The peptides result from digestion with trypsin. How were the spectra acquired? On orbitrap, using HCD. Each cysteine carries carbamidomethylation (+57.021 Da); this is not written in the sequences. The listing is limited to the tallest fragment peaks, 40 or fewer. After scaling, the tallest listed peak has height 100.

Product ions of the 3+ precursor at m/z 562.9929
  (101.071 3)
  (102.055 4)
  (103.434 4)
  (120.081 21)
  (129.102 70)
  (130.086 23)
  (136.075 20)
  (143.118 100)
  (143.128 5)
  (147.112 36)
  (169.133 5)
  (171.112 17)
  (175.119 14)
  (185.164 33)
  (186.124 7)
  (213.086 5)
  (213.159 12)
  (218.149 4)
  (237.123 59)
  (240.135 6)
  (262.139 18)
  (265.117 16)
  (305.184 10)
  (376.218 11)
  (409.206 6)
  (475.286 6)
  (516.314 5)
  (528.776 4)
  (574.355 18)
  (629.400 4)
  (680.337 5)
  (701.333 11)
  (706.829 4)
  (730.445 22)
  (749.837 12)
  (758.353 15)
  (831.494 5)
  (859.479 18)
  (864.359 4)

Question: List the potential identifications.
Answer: LVAEKDSITGVVVASAK (prob. 0.99)

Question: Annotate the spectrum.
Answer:
147.112 y1+
218.149 y2+
305.184 y3+
376.218 y4+
475.286 y5+
574.355 y6+
730.445 y8+
831.494 y9+
516.314 y11++
213.159 b2+
129.102 y1-H2O+
130.086 y1-NH3+
185.164 a2+
102.055 imm(E)